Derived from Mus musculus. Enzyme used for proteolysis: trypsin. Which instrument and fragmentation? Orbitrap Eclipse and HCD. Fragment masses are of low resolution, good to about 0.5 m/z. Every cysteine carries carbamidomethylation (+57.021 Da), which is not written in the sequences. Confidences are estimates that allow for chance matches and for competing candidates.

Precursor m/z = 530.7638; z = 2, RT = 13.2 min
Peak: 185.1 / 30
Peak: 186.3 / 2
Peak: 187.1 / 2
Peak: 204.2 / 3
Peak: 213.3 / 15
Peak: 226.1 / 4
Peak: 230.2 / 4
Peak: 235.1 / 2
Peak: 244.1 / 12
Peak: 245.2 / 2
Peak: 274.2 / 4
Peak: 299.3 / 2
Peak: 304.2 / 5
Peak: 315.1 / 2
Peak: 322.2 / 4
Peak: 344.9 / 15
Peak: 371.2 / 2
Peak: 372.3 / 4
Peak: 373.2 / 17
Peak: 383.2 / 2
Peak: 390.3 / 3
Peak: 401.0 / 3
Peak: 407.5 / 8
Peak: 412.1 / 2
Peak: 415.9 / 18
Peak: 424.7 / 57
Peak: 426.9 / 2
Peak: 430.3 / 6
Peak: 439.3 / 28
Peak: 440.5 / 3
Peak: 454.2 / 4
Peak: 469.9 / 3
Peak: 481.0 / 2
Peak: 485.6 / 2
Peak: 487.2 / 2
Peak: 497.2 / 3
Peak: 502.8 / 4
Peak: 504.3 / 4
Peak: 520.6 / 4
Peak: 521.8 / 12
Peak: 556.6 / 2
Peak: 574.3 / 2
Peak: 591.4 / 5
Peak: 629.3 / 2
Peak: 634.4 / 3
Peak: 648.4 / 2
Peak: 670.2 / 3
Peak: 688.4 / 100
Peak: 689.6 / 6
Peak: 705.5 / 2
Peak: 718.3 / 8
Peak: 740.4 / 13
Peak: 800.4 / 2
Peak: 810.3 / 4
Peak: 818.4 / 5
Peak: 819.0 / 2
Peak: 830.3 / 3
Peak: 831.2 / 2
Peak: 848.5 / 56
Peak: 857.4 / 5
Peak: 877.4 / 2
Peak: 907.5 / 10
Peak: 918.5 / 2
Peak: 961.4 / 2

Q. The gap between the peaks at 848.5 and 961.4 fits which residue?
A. The separation is 112.9, consistent with leucine or isoleucine (L/I) at residue mass 113.1.

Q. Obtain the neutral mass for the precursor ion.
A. Neutral mass: 1059.513 Da; formula: (m/z − 1.00728) × 2.

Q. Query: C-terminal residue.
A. Arginine, i.e. R.

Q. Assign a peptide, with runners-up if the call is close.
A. VLCPSNSQR
ID confidence: near certain, 99%

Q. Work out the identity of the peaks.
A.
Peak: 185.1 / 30 a2
Peak: 186.3 / 2 none
Peak: 187.1 / 2 none
Peak: 204.2 / 3 none
Peak: 213.3 / 15 b2
Peak: 226.1 / 4 none
Peak: 230.2 / 4 none
Peak: 235.1 / 2 none
Peak: 244.1 / 12 none
Peak: 245.2 / 2 none
Peak: 274.2 / 4 none
Peak: 299.3 / 2 none
Peak: 304.2 / 5 none
Peak: 315.1 / 2 none
Peak: 322.2 / 4 none
Peak: 344.9 / 15 y6 2+
Peak: 371.2 / 2 none
Peak: 372.3 / 4 y3-H2O
Peak: 373.2 / 17 b3
Peak: 383.2 / 2 none
Peak: 390.3 / 3 y3
Peak: 401.0 / 3 none
Peak: 407.5 / 8 none
Peak: 412.1 / 2 none
Peak: 415.9 / 18 y7-H2O 2+
Peak: 424.7 / 57 y7 2+
Peak: 426.9 / 2 none
Peak: 430.3 / 6 none
Peak: 439.3 / 28 none
Peak: 440.5 / 3 none
Peak: 454.2 / 4 none
Peak: 469.9 / 3 none
Peak: 481.0 / 2 none
Peak: 485.6 / 2 none
Peak: 487.2 / 2 none
Peak: 497.2 / 3 none
Peak: 502.8 / 4 none
Peak: 504.3 / 4 y4
Peak: 520.6 / 4 none
Peak: 521.8 / 12 precursor-H2O 2+
Peak: 556.6 / 2 none
Peak: 574.3 / 2 none
Peak: 591.4 / 5 y5
Peak: 629.3 / 2 none
Peak: 634.4 / 3 none
Peak: 648.4 / 2 none
Peak: 670.2 / 3 none
Peak: 688.4 / 100 y6
Peak: 689.6 / 6 none
Peak: 705.5 / 2 none
Peak: 718.3 / 8 none
Peak: 740.4 / 13 b7-H2O
Peak: 800.4 / 2 none
Peak: 810.3 / 4 none
Peak: 818.4 / 5 none
Peak: 819.0 / 2 none
Peak: 830.3 / 3 none
Peak: 831.2 / 2 none
Peak: 848.5 / 56 y7
Peak: 857.4 / 5 none
Peak: 877.4 / 2 none
Peak: 907.5 / 10 none
Peak: 918.5 / 2 none
Peak: 961.4 / 2 y8